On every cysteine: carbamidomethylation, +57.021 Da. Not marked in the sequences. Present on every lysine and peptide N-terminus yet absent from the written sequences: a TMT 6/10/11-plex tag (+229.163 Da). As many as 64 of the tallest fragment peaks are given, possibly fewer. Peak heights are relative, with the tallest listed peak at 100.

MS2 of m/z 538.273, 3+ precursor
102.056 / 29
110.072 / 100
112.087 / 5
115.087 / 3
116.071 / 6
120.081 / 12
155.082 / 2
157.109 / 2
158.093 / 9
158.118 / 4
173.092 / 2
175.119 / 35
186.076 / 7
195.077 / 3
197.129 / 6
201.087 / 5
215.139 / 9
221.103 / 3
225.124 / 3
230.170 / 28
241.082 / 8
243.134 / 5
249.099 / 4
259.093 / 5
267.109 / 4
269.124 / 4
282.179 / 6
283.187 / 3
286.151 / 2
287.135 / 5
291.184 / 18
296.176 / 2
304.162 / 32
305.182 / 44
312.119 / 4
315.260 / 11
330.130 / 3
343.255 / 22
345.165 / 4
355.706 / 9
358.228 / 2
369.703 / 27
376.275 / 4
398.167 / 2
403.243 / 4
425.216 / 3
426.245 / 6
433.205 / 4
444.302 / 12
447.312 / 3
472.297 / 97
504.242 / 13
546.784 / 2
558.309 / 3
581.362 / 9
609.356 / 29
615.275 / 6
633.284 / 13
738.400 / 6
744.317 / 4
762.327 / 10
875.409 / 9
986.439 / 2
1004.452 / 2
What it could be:
  IQ[Deamidated]HELEEAEER [50%]
  LQ[Deamidated]HELEEAEER [50%]
Precursor neutral mass: 1611.797 Da
Matched peaks (first sequence):
102.056 / 29 (immonium E)
110.072 / 100 (immonium H)
112.087 / 5 (immonium R-NH3)
115.087 / 3 (unknown)
116.071 / 6 (unknown)
120.081 / 12 (unknown)
155.082 / 2 (unknown)
157.109 / 2 (y1-H2O+)
158.093 / 9 (y1-NH3+)
158.118 / 4 (unknown)
173.092 / 2 (EA-CO internal)
175.119 / 35 (y1+)
186.076 / 7 (unknown)
195.077 / 3 (unknown)
197.129 / 6 (unknown)
201.087 / 5 (EA internal)
215.139 / 9 (EL-CO internal)
221.103 / 3 (unknown)
225.124 / 3 (EL-H2O internal)
230.170 / 28 (cleaved tag)
241.082 / 8 (EE-H2O internal)
243.134 / 5 (EL internal)
249.099 / 4 (unknown)
259.093 / 5 (EE internal)
267.109 / 4 (Q[Deamidated]H internal)
269.124 / 4 (unknown)
282.179 / 6 (unknown)
283.187 / 3 (unknown)
286.151 / 2 (y2-H2O+)
287.135 / 5 (y2-NH3+)
291.184 / 18 (unknown)
296.176 / 2 (b3-H2O++)
304.162 / 32 (y2+)
305.182 / 44 (b3++)
312.119 / 4 (EEA-H2O internal)
315.260 / 11 (a1+)
330.130 / 3 (EEA internal)
343.255 / 22 (b1+)
345.165 / 4 (unknown)
355.706 / 9 (unknown)
358.228 / 2 (unknown)
369.703 / 27 (b4++)
376.275 / 4 (unknown)
398.167 / 2 (unknown)
403.243 / 4 (unknown)
425.216 / 3 (unknown)
426.245 / 6 (b5++)
433.205 / 4 (y3+)
444.302 / 12 (a2+)
447.312 / 3 (unknown)
472.297 / 97 (b2+)
504.242 / 13 (y4+)
546.784 / 2 (unknown)
558.309 / 3 (unknown)
581.362 / 9 (a3+)
609.356 / 29 (b3+)
615.275 / 6 (y5-H2O+)
633.284 / 13 (y5+)
738.400 / 6 (b4+)
744.317 / 4 (y6-H2O+)
762.327 / 10 (y6+)
875.409 / 9 (y7+)
986.439 / 2 (y8-H2O+)
1004.452 / 2 (y8+)

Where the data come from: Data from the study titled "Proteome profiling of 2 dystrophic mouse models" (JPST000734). The analysed material came from Mus musculus. Sample details: strain: C57BL/6 background; material: tibialis anterior muscle; health: mixed: healthy and Duchenne muscular dystrophy models; time: 80 weeks of age; multiplexed genotypes: wild type, mdx, mdx52 (3 mice each); fraction: IEF fraction 31. The proteins were cleaved with trypsin. Spectra from Q Exactive, fragmentation method HCD.